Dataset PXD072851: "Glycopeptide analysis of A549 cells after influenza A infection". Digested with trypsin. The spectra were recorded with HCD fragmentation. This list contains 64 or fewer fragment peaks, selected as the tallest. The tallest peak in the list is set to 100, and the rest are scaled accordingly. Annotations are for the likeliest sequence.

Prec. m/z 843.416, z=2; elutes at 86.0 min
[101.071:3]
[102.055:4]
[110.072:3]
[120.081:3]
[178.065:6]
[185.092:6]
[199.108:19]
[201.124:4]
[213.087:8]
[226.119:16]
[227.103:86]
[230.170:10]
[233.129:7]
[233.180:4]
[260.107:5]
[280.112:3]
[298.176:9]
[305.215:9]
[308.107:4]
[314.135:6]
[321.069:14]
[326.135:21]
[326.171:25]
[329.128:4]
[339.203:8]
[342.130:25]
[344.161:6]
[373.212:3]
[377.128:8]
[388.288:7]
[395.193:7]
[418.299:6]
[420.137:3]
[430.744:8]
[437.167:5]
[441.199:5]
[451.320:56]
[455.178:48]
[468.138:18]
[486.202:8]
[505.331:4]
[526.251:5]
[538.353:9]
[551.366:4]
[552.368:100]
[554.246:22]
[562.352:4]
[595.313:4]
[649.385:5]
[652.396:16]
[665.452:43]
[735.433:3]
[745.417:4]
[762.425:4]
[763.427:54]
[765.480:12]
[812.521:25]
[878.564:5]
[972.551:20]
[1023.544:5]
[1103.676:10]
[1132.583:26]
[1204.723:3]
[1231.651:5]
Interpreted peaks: 102.055 [E immonium], 120.081 [F immonium], 185.092 [int(DP-CO)], 199.108 [int(PE-CO)], 213.087 [int(DP)], 227.103 [int(PE)], 260.107 [int(VC(cam))], 280.112 [int(C(cam)F-CO)], 305.215 [tag ion], 308.107 [int(C(cam)F)], 321.069 [int(C(cam)C(cam))], 326.135 [b3], 326.171 [int(PEV)], 342.130 [int(DPE)], 420.137 [int(VC(cam)C(cam))], 437.167 [b4-H2O], 441.199 [int(DPEV)], 451.320 [y1], 455.178 [b4], 468.138 [int(C(cam)C(cam)F)], 486.202 [int(PEVC(cam))], 526.251 [a5], 552.368 [y2], 554.246 [b5], 665.452 [y3], 812.521 [y4], 972.551 [y5], 1132.583 [y6], 1231.651 [y7]
Top candidate: (ac)-ADPEVC(cam)C(cam)FITK(tmtpro)
P(correct): 99%
Mods: acetylation on the N-terminus, carbamidomethylation on C6, carbamidomethylation on C7 and a TMTpro tag on K11
Chemical formula: C67[13C]7H117N15[15N]2O23S2
Monoisotopic mass: 1684.8125 Da
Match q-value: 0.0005
Species: Homo sapiens